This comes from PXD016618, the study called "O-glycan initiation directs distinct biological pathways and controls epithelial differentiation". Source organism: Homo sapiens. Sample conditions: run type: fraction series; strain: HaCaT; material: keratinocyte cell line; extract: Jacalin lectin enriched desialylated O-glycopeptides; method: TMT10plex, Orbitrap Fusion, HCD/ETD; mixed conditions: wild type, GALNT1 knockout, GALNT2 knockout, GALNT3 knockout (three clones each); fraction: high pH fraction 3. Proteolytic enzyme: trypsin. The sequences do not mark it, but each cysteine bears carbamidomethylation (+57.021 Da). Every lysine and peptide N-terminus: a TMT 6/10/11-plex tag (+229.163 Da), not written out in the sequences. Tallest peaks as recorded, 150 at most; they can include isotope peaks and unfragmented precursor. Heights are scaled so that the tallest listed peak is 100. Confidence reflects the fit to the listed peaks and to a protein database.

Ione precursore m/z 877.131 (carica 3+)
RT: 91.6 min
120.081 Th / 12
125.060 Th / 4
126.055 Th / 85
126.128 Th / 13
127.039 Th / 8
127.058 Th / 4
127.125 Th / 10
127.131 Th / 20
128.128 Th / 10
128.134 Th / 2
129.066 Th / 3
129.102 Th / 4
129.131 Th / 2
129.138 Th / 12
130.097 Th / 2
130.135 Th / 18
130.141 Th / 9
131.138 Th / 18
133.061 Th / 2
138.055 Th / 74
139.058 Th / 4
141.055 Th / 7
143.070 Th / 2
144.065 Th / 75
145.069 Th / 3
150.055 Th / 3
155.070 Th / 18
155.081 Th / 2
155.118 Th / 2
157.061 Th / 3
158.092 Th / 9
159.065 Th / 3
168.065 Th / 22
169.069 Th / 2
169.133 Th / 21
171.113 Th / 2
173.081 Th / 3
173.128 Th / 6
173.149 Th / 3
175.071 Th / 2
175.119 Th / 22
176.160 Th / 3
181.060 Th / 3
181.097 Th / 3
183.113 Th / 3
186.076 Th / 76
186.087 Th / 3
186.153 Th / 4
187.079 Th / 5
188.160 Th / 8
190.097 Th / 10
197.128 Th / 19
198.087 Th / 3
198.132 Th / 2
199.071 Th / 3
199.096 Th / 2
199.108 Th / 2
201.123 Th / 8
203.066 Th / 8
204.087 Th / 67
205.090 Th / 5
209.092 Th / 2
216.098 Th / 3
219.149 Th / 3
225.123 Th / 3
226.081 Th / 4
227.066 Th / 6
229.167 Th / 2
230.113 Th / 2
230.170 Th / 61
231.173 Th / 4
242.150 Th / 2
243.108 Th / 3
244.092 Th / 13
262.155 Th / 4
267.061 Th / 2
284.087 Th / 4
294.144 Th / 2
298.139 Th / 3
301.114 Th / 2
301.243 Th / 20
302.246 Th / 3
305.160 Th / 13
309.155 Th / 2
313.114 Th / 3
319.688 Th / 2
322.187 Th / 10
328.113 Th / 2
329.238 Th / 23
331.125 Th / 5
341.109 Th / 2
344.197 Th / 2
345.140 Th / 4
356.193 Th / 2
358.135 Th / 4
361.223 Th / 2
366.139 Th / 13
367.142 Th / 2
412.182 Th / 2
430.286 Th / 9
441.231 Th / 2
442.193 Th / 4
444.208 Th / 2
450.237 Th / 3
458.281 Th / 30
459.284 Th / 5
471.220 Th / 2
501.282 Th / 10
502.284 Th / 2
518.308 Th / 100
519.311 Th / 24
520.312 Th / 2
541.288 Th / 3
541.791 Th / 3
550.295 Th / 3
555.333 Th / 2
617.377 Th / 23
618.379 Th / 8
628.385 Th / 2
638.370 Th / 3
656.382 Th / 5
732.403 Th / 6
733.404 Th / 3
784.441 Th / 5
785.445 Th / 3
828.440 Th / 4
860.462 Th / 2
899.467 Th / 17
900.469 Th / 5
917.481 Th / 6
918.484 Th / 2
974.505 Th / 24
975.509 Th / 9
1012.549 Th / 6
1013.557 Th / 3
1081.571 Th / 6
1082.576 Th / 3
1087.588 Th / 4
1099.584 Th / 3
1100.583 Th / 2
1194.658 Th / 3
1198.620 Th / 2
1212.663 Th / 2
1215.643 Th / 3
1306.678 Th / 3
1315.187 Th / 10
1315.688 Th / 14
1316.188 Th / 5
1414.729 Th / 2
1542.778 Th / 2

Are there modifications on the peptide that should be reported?
No, nothing to report.

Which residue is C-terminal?
R, that is, arginine.

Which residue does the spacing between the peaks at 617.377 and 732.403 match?
The match is aspartate (D): gap 115.026, residue mass 115.027.

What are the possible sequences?
VEPTQDISISDQLGGQDVPVFR, 0.99

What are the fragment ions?
120.081 imm F, 126.128 reporter, 127.125 reporter, 127.131 reporter, 128.128 reporter, 128.134 reporter, 129.131 reporter, 129.138 reporter, 130.135 reporter, 130.141 reporter, 131.138 reporter, 158.092 y1-17, 175.119 y1, 230.170 intact tag, 231.173 intact tag isotope, 243.108 int. GGQ, 301.114 int. GQD, 301.243 a1, 302.246 a1 isotope, 305.160 y2-17, 313.114 int. SDQ-18, 322.187 y2, 329.238 b1, 331.125 int. SDQ, 344.197 int. PVF, 345.140 int. TQD, 356.193 int. QLGG, 358.135 int. GGQD, 430.286 a2, 442.193 int. PTQD, 444.208 int. QDIS, 450.237 y8-18^2+, 458.281 b2, 459.284 b2 isotope, 501.282 y4-17, 502.284 y4-17 isotope, 518.308 y4, 519.311 y4 isotope, 520.312 y4 2nd isotope, 555.333 b3, 617.377 y5, 618.379 y5 isotope, 628.385 a4, 638.370 b4-18, 656.382 b4, 732.403 y6, 733.404 y6 isotope, 784.441 b5, 785.445 b5 isotope, 860.462 y7, 899.467 b6, 900.469 b6 isotope, 917.481 y8, 918.484 y8 isotope, 974.505 y9, 975.509 y9 isotope, 1012.549 b7, 1013.557 b7 isotope, 1081.571 b8-18, 1082.576 b8-18 isotope, 1087.588 y10, 1099.584 b8, 1100.583 b8 isotope, 1194.658 b9-18, 1198.620 y11-17, 1212.663 b9, 1215.643 y11, 1315.187 p^2+, 1315.688 p^2+ isotope, 1316.188 p^2+ 2nd isotope, 1414.729 b11, 1542.778 b12

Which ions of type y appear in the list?
y1, y2, y4, y5, y6, y7, y8, y9, y10 and y11.

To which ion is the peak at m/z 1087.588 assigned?
The signal at m/z 1087.588 is annotated y10: the last 10 residues (LGGQDVPVFR), charge 1+.